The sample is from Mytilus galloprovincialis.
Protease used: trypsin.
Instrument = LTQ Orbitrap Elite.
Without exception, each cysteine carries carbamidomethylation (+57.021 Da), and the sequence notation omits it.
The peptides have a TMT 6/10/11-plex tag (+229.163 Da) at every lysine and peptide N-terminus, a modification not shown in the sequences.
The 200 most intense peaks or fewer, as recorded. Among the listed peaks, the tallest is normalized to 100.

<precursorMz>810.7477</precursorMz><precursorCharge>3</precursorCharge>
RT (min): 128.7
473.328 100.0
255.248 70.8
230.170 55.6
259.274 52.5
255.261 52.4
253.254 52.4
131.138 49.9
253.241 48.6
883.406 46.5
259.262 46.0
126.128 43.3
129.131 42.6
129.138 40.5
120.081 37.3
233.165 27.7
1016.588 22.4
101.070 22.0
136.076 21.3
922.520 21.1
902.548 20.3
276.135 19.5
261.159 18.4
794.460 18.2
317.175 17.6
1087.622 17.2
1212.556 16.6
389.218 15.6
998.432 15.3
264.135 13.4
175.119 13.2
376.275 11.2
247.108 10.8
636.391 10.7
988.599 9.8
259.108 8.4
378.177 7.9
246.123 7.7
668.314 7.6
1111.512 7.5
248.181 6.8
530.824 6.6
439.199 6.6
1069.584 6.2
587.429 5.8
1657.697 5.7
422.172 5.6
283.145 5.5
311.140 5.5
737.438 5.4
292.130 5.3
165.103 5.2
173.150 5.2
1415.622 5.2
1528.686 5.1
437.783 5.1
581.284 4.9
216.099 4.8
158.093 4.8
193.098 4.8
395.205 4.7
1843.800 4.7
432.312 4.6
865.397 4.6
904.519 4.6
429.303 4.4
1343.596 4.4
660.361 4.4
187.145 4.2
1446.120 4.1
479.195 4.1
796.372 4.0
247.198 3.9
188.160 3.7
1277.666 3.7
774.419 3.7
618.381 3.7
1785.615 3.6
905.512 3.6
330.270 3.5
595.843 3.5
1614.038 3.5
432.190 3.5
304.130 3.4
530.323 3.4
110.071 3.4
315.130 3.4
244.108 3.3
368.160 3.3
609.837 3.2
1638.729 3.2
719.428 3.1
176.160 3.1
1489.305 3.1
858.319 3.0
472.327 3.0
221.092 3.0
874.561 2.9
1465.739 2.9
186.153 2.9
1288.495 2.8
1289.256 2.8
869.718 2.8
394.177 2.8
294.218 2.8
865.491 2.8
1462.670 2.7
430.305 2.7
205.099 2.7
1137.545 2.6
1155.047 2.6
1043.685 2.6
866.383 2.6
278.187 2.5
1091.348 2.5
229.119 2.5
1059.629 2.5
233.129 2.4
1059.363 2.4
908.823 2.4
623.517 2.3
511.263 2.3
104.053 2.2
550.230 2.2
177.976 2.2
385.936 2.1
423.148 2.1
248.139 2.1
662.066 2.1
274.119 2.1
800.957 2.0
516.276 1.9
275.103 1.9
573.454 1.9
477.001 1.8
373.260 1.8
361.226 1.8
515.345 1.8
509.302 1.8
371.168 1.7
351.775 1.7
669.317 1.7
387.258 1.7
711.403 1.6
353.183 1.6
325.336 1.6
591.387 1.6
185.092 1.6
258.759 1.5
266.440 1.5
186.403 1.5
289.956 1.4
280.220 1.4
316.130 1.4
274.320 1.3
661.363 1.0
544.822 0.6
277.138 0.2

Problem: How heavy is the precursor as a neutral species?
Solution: The value is 2429.221 Da, the product of (m/z − 1.00728) and 3.

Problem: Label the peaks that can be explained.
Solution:
mz,ion
175.119,y1
395.205,y3
581.284,y4
668.314,y5
796.372,y6
883.406,y7
998.432,y8
1111.512,y9
1212.556,y10
1343.596,y11
1528.686,y13
1657.697,y14
1843.800,y15
587.429,b1
294.218,b1++
387.258,b2++
902.548,b3
1016.588,b4
1087.622,b5
609.837,b6++
660.361,b7++
774.419,b9++
158.093,y1-NH3
378.177,y3-NH3
865.397,y7-H2O
866.383,y7-NH3
874.561,a3
988.599,a4
1059.629,a5
304.130,internal AMT
315.130,internal ENA
101.070,immonium Q
104.053,immonium M
136.076,immonium Y
230.170,tag ion
126.128,reporter ion
129.131,reporter ion
129.138,reporter ion
131.138,reporter ion
316.130,internal ENA 13C
669.317,y5 13C

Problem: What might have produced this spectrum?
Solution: KWENAMTIDSQSWGYR (0.99)

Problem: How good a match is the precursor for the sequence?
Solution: Theoretical m/z 810.7474; mass error +0.4 ppm.

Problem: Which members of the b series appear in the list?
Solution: b1, b2, b3, b4, b5, b6, b7 and b9.

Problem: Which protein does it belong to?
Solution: alpha-L-fucosidase (MGAL_10B031179, A0A8B6HEN9), residues 332 to 347.

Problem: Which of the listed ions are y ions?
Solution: y1, y3, y4, y5, y6, y7, y8, y9, y10, y11, y13, y14 and y15.